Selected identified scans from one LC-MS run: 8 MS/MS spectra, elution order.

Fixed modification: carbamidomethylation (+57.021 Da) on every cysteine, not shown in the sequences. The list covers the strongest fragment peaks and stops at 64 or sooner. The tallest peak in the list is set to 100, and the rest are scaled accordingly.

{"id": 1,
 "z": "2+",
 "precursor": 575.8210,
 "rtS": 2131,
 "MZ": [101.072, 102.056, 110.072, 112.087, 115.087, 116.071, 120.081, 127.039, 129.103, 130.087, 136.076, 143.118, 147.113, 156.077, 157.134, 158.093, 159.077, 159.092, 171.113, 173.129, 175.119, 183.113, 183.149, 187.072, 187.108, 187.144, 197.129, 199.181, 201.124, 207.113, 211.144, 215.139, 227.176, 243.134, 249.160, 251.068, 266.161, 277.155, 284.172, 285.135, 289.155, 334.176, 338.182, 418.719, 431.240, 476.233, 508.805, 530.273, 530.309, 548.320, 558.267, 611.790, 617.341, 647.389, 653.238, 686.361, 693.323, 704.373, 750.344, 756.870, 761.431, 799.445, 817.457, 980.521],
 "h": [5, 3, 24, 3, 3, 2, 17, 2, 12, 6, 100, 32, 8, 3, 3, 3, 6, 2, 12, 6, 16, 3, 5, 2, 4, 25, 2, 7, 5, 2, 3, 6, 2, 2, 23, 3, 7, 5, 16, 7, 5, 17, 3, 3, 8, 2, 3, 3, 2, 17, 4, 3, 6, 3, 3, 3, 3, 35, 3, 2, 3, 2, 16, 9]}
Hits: {"GLYISSVFHK": "very strong"}
Calculated monoisotopic mass: 1149.6182 Da; Error: +8.0 ppm; Matched intensity: 69%; Bonds covered: 8 of 9; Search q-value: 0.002
Assignments:
* 147.113 = y1 +K
* 284.172 = y2 +H
* 431.240 = y3 +F
* 530.309 = y4 +V
* 617.341 = y5 +S
* 704.373 = y6 +S
* 817.457 = y7 +I
* 980.521 = y8 +Y
* 171.113 = b2 +GL
* 334.176 = b3 +Y
* 129.103 = y1-H2O
* 130.087 = y1-NH3
* 266.161 = y2-H2O
* 686.361 = y6-H2O
* 799.445 = y7-H2O
* 143.118 = a2
* 173.129 = int(IS-CO)
* 183.113 = int(IS-H2O)
* 187.108 = int(SV)
* 201.124 = int(IS)
* 249.160 = int(LY-CO)
* 277.155 = int(LY)
* 285.135 = int(FH)
* 110.072 = imm H
* 120.081 = imm F
* 136.076 = imm Y

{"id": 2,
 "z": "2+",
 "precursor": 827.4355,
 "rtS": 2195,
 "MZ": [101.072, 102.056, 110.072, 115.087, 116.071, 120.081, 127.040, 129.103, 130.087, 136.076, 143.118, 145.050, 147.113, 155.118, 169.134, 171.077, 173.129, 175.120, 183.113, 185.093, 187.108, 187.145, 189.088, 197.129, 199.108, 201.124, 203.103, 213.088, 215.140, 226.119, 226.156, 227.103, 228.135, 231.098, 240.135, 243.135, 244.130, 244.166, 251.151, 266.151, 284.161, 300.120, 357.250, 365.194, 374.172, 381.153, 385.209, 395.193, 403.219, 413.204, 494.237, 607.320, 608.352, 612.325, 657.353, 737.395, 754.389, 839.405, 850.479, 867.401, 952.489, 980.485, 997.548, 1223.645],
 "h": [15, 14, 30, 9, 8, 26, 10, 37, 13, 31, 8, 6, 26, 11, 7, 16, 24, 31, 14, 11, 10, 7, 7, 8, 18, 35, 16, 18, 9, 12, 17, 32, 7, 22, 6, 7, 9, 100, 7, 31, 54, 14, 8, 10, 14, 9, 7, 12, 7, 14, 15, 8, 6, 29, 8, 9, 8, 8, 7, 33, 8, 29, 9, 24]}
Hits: {"LSTEPEFIENHIPK": "very strong"}
Calculated monoisotopic mass: 1652.8410 Da; Error: +9.3 ppm; Matched intensity: 65%; Bonds covered: 9 of 13; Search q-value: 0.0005
Assignments:
* 147.113 = y1 +K
* 244.166 = y2 +P
* 357.250 = y3 +I
* 608.352 = y5 +NH
* 737.395 = y6 +E
* 850.479 = y7 +I
* 997.548 = y8 +F
* 1223.645 = y10 +PE
* 612.325 = y10++
* 201.124 = b2 +LS
* 129.103 = y1-H2O
* 130.087 = y1-NH3
* 226.156 = y2-H2O
* 183.113 = b2-H2O
* 284.161 = b3-H2O
* 413.204 = b4-H2O
* 173.129 = a2
* 171.077 = int(ST-H2O)
* 189.088 = int(ST)
* 199.108 = int(EP-CO)
* 203.103 = int(TE-CO)
* 213.088 = int(TE-H2O)
* 215.140 = int(IE-CO)
* 227.103 = int(EP)
* 231.098 = int(TE)
* 243.135 = int(IE)
* 251.151 = int(HI)
* 365.194 = int(NHI)
* 374.172 = int(PEF)
* 381.153 = int(ENH)
* 494.237 = int(IENH)
* 102.056 = imm E
* 110.072 = imm H
* 120.081 = imm F

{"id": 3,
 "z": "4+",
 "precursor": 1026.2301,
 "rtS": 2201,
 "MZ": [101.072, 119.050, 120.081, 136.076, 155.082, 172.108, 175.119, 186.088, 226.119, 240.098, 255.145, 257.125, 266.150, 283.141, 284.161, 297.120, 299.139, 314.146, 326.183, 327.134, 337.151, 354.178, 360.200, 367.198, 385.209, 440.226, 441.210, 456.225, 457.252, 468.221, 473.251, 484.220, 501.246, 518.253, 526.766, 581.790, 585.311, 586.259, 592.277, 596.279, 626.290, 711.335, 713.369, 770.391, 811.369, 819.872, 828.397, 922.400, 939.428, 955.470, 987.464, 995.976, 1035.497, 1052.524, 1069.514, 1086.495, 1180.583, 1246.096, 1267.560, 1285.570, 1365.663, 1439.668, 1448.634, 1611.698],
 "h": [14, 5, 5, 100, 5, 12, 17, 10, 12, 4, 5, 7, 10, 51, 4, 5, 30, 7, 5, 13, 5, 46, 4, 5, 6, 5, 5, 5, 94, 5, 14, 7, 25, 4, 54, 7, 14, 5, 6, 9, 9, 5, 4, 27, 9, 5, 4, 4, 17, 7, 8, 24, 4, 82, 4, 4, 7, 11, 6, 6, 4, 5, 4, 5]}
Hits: {"YYPSVTSSQQGSYYPGQAFPQQSGQGQQPGQGQQPGQR": "strong"}
Calculated monoisotopic mass: 4100.8637 Da; Error: +6.7 ppm; Matched intensity: 86%; Bonds covered: 17 of 37; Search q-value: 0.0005
Assignments:
* 175.119 = y1 +R
* 360.200 = y3 +GQ
* 457.252 = y4 +P
* 585.311 = y5 +Q
* 713.369 = y6 +Q
* 770.391 = y7 +G
* 955.470 = y9 +GQ
* 1052.524 = y10 +P
* 526.766 = y10++
* 1180.583 = y11 +Q
* 1365.663 = y13 +GQ
* 995.976 = y19++
* 1069.514 = y20++ +F
* 1246.096 = y24++
* 327.134 = b2 +YY
* 711.335 = b6
* 1285.570 = b12
* 1448.634 = b13 +Y
* 1611.698 = b14 +Y
* 440.226 = y4-NH3
* 1035.497 = y10-NH3
* 518.253 = y10-NH3++
* 987.464 = y19-NH3++
* 592.277 = b5-H2O
* 1267.560 = b12-H2O
* 299.139 = a2
* 155.082 = int(PG)
* 186.088 = int(QG)
* 226.119 = int(PQ)
* 257.125 = int(QQ)
* 266.150 = int(PSV-H2O)
* 283.141 = int(PGQ)
* 284.161 = int(PSV)
* 314.146 = int(QQG)
* 354.178 = int(PQQ)
* 385.209 = int(PSVT)
* 441.210 = int(PQQS)
* 468.221 = int(PGQGQ)
* 501.246 = int(FPQQ)
* 596.279 = int(PGQGQQ)
* 626.290 = int(PQQSGQ)
* 101.072 = imm Q
* 120.081 = imm F
* 136.076 = imm Y

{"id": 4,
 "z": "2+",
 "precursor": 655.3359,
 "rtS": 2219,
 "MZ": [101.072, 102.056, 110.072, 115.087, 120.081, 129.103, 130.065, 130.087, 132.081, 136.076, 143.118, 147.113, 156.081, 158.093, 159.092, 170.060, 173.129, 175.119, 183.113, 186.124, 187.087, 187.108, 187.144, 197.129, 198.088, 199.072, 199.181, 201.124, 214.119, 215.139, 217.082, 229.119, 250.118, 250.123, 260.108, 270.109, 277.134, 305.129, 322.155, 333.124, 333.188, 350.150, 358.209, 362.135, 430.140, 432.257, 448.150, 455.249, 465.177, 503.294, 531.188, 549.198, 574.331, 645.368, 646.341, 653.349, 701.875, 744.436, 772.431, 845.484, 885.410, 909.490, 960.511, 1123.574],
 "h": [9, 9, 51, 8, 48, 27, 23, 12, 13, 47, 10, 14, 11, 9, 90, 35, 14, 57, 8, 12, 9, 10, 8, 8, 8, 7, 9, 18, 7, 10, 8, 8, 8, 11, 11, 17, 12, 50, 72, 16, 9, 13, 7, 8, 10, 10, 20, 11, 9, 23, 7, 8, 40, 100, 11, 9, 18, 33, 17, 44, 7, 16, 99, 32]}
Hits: {"WYDTVAAAVASR": "very strong"}
Calculated monoisotopic mass: 1308.6463 Da; Error: +8.4 ppm; Matched intensity: 54%; Bonds covered: 10 of 11; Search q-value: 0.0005
Assignments:
* 175.119 = y1 +R
* 333.188 = y3 +AS
* 432.257 = y4 +V
* 503.294 = y5 +A
* 574.331 = y6 +A
* 645.368 = y7 +A
* 744.436 = y8 +V
* 845.484 = y9 +T
* 960.511 = y10 +D
* 1123.574 = y11 +Y
* 350.150 = b2 +WY
* 465.177 = b3 +D
* 158.093 = y1-NH3
* 322.155 = a2
* 173.129 = int(TV-CO)
* 183.113 = int(TV-H2O)
* 199.072 = int(DT-H2O)
* 201.124 = int(TV)
* 214.119 = int(AAA)
* 217.082 = int(DT)
* 136.076 = imm Y
* 159.092 = imm W

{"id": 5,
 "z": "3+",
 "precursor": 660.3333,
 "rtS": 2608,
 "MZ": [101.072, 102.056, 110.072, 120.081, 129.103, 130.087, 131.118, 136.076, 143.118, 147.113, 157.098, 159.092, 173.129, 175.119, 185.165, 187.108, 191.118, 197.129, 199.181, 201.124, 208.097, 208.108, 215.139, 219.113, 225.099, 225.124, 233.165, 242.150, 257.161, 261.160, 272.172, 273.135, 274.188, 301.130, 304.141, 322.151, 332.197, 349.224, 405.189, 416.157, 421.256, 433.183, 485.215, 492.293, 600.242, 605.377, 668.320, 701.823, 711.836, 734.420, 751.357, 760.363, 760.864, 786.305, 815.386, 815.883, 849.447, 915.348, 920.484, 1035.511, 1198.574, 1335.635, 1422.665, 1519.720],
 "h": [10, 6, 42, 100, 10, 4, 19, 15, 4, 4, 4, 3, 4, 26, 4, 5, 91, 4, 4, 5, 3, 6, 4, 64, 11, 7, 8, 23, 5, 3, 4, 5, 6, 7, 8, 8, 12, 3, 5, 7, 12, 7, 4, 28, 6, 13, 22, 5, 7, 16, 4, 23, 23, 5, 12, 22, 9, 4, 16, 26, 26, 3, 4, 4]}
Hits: {"AFLQPSHYDADEIAFVR": "very strong"}
Calculated monoisotopic mass: 1977.9585 Da; Error: +9.9 ppm; Matched intensity: 85%; Bonds covered: 15 of 16; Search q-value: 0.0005
Assignments:
* 175.119 = y1 +R
* 274.188 = y2 +V
* 421.256 = y3 +F
* 492.293 = y4 +A
* 605.377 = y5 +I
* 734.420 = y6 +E
* 849.447 = y7 +D
* 920.484 = y8 +A
* 1035.511 = y9 +D
* 1198.574 = y10 +Y
* 1335.635 = y11 +H
* 668.320 = y11++
* 1422.665 = y12 +S
* 711.836 = y12++
* 1519.720 = y13 +P
* 760.363 = y13++
* 219.113 = b2 +AF
* 332.197 = b3 +L
* 257.161 = y2-NH3
* 751.357 = y13-H2O++
* 815.386 = y14-H2O++
* 815.883 = y14-NH3++
* 191.118 = a2
* 225.099 = int(SH)
* 233.165 = int(FL-CO)
* 242.150 = int(LQ)
* 261.160 = int(FL)
* 273.135 = int(HY-CO)
* 301.130 = int(HY)
* 304.141 = int(PSH-H2O)
* 322.151 = int(PSH)
* 416.157 = int(HYD)
* 485.215 = int(PSHY)
* 600.242 = int(PSHYD)
* 101.072 = imm Q
* 102.056 = imm E
* 110.072 = imm H
* 120.081 = imm F
* 136.076 = imm Y
* 760.864 = y13++ 13C

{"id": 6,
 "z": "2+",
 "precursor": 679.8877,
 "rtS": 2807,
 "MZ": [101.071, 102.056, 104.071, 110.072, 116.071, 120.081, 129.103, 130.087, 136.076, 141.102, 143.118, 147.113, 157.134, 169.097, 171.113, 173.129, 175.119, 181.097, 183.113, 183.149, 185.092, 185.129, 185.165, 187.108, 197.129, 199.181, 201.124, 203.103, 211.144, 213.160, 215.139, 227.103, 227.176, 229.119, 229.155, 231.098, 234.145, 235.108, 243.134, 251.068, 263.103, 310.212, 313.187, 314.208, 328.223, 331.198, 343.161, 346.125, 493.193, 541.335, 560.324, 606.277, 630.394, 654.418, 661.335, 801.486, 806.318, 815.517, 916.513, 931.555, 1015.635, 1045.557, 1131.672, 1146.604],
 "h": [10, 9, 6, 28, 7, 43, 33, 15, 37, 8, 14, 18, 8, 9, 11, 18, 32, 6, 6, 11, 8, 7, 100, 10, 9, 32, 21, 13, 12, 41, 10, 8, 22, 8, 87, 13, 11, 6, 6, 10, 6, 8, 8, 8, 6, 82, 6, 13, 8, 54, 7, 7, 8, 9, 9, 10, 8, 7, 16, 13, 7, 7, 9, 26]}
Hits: {"IVTEDFLPLPSK": "very strong"}
Calculated monoisotopic mass: 1357.7493 Da; Error: +8.5 ppm; Matched intensity: 57%; Bonds covered: 9 of 11; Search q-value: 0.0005
Assignments:
* 147.113 = y1 +K
* 234.145 = y2 +S
* 331.198 = y3 +P
* 541.335 = y5 +PL
* 654.418 = y6 +L
* 801.486 = y7 +F
* 916.513 = y8 +D
* 1045.557 = y9 +E
* 1146.604 = y10 +T
* 213.160 = b2 +IV
* 314.208 = b3 +T
* 129.103 = y1-H2O
* 130.087 = y1-NH3
* 313.187 = y3-H2O
* 185.165 = a2
* 173.129 = int(VT-CO)
* 183.113 = int(VT-H2O)
* 183.149 = int(LP-CO)
* 185.092 = int(PS)
* 201.124 = int(VT)
* 203.103 = int(TE-CO)
* 211.144 = int(LP)
* 231.098 = int(TE)
* 235.108 = int(DF-CO)
* 263.103 = int(DF)
* 346.125 = int(TED)
* 493.193 = int(TEDF)
* 102.056 = imm E
* 120.081 = imm F

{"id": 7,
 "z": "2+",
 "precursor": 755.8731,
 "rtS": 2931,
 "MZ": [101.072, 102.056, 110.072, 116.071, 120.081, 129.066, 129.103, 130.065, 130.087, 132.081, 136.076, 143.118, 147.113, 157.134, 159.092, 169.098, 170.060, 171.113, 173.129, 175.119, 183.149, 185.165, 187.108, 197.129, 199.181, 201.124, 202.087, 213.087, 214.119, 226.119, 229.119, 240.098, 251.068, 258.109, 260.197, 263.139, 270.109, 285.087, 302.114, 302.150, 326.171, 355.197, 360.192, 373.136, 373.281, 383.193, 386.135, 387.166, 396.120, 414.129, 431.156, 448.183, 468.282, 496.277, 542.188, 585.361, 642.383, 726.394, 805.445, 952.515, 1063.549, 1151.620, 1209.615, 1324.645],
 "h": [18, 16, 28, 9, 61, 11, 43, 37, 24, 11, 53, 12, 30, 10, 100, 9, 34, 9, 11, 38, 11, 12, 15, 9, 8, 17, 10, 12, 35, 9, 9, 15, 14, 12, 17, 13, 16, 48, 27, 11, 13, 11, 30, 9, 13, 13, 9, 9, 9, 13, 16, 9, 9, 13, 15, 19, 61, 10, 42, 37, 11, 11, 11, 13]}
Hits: {"WDEQFYGPDLLK": "very strong"}
Calculated monoisotopic mass: 1509.7140 Da; Error: +11.7 ppm; Matched intensity: 58%; Bonds covered: 10 of 11; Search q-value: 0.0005
Assignments:
* 147.113 = y1 +K
* 260.197 = y2 +L
* 373.281 = y3 +L
* 585.361 = y5 +PD
* 642.383 = y6 +G
* 805.445 = y7 +Y
* 952.515 = y8 +F
* 1209.615 = y10 +EQ
* 1324.645 = y11 +D
* 302.114 = b2 +WD
* 431.156 = b3 +E
* 129.103 = y1-H2O
* 130.087 = y1-NH3
* 1063.549 = y9-NH3
* 542.188 = b4-NH3
* 201.124 = int(DL-CO)
* 213.087 = int(PD)
* 229.119 = int(DL)
* 240.098 = int(EQ-H2O)
* 258.109 = int(EQ)
* 270.109 = int(GPD)
* 326.171 = int(PDL)
* 373.136 = int(DEQ)
* 383.193 = int(GPDL)
* 101.072 = imm Q
* 102.056 = imm E
* 120.081 = imm F
* 136.076 = imm Y
* 159.092 = imm W

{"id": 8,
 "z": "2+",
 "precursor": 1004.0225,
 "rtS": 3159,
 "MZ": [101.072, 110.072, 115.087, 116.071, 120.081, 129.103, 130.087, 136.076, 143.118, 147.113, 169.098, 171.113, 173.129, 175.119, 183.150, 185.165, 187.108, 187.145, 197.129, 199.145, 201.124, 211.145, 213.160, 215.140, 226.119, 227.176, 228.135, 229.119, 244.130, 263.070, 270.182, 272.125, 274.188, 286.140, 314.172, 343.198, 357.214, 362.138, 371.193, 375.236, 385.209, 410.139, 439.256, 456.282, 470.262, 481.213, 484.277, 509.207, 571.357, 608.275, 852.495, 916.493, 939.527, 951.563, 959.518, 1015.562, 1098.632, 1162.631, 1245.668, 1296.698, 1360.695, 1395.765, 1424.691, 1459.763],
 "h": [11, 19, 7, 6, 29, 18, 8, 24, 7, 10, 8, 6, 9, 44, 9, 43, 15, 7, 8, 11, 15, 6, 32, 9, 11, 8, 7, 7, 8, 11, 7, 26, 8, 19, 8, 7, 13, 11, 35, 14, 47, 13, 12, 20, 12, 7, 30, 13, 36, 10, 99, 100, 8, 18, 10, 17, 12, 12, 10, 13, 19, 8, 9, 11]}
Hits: {"VIGDVVDM(ox)FVPTM(ox)PVTVR": "very strong"}
Calculated monoisotopic mass: 2006.0217 Da; Error: +4.4 ppm; Matched intensity: 68%; Bonds covered: 12 of 17; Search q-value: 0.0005
Assignments:
* 175.119 = y1 +R
* 274.188 = y2 +V
* 375.236 = y3 +T
* 571.357 = y5 +PV
* 916.493 = y8 +PTM(ox)
* 1015.562 = y9 +V
* 1162.631 = y10 +F
* 1424.691 = y12 +DM(ox)
* 213.160 = b2 +VI
* 270.182 = b3 +G
* 385.209 = b4 +D
* 484.277 = b5 +V
* 852.495 = y8-CH4SO
* 951.563 = y9-CH4SO
* 1098.632 = y10-CH4SO
* 1245.668 = y11-CH4SO
* 1360.695 = y12-CH4SO
* 1459.763 = y13-CH4SO
* 185.165 = a2
* 357.214 = a4
* 456.282 = a5
* 272.125 = int(GDV)
* 286.140 = int(IGD)
* 314.172 = int(DVV)
* 362.138 = int(VDM(ox))
* 371.193 = int(GDVV)
* 410.139 = int(DM(ox)F)
* 509.207 = int(VDM(ox)F)
* 120.081 = imm F

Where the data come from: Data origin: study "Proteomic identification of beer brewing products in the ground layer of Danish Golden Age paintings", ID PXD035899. Digested with trypsin. Spectra from Q Exactive HF, fragmentation method HCD.